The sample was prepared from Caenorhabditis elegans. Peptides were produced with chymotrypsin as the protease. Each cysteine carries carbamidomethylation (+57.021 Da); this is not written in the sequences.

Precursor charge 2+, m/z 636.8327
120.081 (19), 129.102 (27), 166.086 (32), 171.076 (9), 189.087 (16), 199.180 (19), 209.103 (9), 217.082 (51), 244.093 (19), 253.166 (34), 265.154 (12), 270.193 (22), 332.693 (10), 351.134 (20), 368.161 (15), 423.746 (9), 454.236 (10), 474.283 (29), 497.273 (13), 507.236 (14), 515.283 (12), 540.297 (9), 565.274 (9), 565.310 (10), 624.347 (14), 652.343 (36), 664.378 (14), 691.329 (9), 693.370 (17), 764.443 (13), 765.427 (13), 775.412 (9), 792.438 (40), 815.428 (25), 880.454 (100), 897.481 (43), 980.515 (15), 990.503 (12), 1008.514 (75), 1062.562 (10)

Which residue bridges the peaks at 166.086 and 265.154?
Gap of 99.068 observed, consistent with residue mass 99.068 for valine (V).

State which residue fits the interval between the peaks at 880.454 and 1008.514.
With a residue mass of 128.059, glutamine (Q) matches the gap of 128.060.

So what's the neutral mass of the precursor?
1271.651 Da, obtained as 2 × (m/z − 1.00728).

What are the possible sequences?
{"TDVKAHIDQVF": "99%"}

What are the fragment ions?
166.086 y1
265.154 y2
217.082 b2
515.283 b5
652.343 b6
765.427 b7
880.454 b8
1008.514 b9
497.273 b5-H2O
990.503 b9-H2O
189.087 a2
624.347 a6
980.515 a9
209.103 AH internal
244.093 DQ internal
120.081 immonium F

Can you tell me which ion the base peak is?
m/z 880.454 is due to b8, that is, the first 8 residues (TDVKAHID), charge 1+.

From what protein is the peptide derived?
Adenylate kinase (let-754, P34346), residues 228 to 238.

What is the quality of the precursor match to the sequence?
With a calculated m/z of 636.8328, the error comes to -0.1 ppm.

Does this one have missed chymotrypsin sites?
Zero missed sites.